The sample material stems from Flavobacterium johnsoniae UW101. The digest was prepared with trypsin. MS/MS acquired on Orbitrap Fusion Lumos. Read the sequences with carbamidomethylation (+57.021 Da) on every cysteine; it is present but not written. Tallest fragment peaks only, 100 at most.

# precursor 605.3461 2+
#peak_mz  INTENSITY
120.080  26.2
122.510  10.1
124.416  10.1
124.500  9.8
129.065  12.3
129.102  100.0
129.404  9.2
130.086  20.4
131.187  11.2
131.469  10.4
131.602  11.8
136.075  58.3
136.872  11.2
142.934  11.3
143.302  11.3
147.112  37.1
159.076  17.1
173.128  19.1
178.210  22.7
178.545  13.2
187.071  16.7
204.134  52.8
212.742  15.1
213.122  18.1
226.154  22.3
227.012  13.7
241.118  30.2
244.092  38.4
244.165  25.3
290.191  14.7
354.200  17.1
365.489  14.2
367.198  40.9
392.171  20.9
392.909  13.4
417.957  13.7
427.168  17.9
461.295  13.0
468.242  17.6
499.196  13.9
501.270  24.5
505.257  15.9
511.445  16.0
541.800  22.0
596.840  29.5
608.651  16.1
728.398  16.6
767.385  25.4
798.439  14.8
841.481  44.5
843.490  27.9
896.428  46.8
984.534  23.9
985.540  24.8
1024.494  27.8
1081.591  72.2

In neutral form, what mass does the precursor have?
1208.678 Da [(m/z − 1.00728) × 2].

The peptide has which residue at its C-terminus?
K, lysine.

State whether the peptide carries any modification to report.
Yes. Reportable: methylation on E3.

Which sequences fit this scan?
KPE[+14.0157]LFLTYGK 90%

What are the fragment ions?
120.080 = F immonium, 129.102 = y1-H2O, 130.086 = y1-NH3, 136.075 = Y immonium, 147.112 = y1, 204.134 = y2, 226.154 = b2, 354.200 = int. PE[+14.0157]L, 367.198 = y3, 468.242 = y4, 501.270 = int. PE[+14.0157]LF, 596.840 = prec-NH3 2+, 728.398 = y6, 841.481 = y7, 843.490 = b7, 984.534 = y8, 985.540 = y8 iso1, 1081.591 = y9

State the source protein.
Glycosyl hydrolase-like 10 domain-containing protein (Fjoh_4809, A5FAG6), residues 147 to 156.